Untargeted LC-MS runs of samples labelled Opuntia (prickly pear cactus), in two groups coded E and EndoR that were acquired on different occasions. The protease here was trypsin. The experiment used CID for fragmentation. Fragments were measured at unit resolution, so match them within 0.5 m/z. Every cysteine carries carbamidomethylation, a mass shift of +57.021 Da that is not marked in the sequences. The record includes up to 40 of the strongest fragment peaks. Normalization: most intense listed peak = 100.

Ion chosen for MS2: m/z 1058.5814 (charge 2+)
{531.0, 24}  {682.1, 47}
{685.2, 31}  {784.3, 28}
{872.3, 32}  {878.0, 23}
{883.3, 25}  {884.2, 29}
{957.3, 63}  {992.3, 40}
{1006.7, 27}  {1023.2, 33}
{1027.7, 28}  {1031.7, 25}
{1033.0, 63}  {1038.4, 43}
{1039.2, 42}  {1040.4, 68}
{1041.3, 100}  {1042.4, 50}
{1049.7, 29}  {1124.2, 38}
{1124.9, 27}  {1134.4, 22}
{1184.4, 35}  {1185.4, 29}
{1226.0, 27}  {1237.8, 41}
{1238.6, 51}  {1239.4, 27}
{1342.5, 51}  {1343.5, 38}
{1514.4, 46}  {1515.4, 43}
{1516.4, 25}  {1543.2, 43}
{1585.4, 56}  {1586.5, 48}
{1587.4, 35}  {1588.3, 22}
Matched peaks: {"685.2": "y7", "784.3": "y8 +V", "883.3": "y9 +V", "1184.4": "y12 +TTV", "1342.5": "y14 +GT", "1514.4": "y16 +GD", "531.0": "b5", "1033.0": "b11", "1134.4": "b12 +T", "884.2": "y19-18(2+)", "1185.4": "y12 M+1", "1343.5": "y14 M+1", "1515.4": "y16 M+1"}
Assignment: SQDTVAGDGTTTVVVLAGALLK (90%)
Modifications: none
Formula: C91H158N24O33
Error: +2.8 ppm
Matched intensity: 30%
Residues whose order the peaks leave open: S1-V5, G7-D8, G9-T10, L16-K22